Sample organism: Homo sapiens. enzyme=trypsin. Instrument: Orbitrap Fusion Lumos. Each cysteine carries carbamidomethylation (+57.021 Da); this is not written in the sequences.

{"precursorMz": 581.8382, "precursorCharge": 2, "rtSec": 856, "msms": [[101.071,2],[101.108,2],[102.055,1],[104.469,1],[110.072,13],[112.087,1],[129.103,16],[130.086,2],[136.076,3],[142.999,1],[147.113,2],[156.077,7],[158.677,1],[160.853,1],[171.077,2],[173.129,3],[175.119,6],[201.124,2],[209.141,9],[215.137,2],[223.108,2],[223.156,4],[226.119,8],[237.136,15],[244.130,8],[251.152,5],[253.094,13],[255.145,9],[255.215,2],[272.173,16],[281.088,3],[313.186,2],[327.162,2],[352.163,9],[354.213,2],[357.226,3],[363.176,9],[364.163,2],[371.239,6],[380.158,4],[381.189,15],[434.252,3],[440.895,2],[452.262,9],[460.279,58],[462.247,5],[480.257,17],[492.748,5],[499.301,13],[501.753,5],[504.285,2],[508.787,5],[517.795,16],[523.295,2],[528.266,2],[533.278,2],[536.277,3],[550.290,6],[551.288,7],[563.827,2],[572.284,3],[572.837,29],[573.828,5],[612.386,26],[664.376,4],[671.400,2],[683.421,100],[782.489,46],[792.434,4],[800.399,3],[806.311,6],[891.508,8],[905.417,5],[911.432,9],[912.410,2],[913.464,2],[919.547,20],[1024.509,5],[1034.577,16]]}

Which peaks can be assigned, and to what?
175.119 y1 +R
272.173 y2 +P
371.239 y3 +V
499.301 y4 +Q
612.386 y5 +L
683.421 y6 +A
782.489 y7 +V
919.547 y8 +H
460.279 y8(2+)
1034.577 y9 +D
517.795 y9(2+)
244.130 b2 +KD
381.189 b3 +H
480.257 b4 +V
551.288 b5 +A
664.376 b6 +L
792.434 b7 +Q
891.508 b8 +V
255.145 y2-NH3
354.213 y3-NH3
508.787 y9-H2O(2+)
226.119 b2-H2O
363.176 b3-H2O
364.163 b3-NH3
462.247 b4-H2O
533.278 b5-H2O
101.108 a1
452.262 a4
572.837 precursor-H2O(2+)
209.141 int. HV-CO
237.136 int. HV
253.094 int. DH
313.186 int. ALQ
352.163 int. DHV
101.071 imm Q
110.072 imm H
112.087 imm R-NH3

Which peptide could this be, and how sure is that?
KDHVALQVPR
How sure: 99%

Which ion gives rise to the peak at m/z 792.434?
The peak at m/z 792.434 is the ion b7, which here means the first 7 residues (KDHVALQ), charge 1+.

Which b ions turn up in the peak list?
b2, b3, b4, b5, b6, b7 and b8.

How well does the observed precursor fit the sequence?
Against the calculated m/z of 581.8382, the error is 0.0 ppm.

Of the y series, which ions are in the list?
y1, y2, y3, y4, y5, y6, y7, y8 and y9.